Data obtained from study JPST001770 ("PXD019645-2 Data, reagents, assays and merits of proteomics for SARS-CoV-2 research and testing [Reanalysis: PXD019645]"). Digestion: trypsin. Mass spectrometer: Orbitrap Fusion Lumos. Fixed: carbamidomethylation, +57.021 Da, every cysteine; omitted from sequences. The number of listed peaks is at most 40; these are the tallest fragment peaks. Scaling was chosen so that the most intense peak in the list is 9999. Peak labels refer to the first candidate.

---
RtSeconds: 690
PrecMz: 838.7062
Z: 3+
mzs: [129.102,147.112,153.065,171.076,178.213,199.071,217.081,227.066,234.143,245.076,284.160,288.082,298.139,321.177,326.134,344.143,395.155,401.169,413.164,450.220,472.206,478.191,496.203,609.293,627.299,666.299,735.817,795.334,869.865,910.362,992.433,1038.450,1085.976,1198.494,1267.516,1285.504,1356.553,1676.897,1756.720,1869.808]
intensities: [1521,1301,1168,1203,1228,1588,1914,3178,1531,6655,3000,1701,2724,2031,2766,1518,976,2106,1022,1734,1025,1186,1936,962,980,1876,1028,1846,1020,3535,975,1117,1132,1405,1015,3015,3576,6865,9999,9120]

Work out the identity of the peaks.
147.11 [y1] | 234.14 [y2] | 321.18 [y3] | 450.22 [y4] | 666.30 [y6] | 795.33 [y7] | 910.36 [y8] | 1038.45 [y9] | 1198.49 [y10] | 1285.50 [y11] | 1356.55 [y12] | 1756.72 [y16] | 1869.81 [y17] | 1085.98 [y20++] | 245.08 [b2] | 344.14 [b3] | 129.10 [y1-H2O] | 1267.52 [y11-H2O] | 869.87 [y16-H2O++] | 227.07 [b2-H2O] | 326.13 [b3-H2O] | 413.16 [b4-H2O] | 627.30 [b6-H2O] | 217.08 [a2] | 288.08 [internal GDD]

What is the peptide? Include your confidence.
EDVSTLIGDDLASCKDETDESSK [99%]

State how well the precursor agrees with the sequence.
The calculated m/z is 838.7060, so the error is +0.2 ppm.

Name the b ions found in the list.
b2 and b3.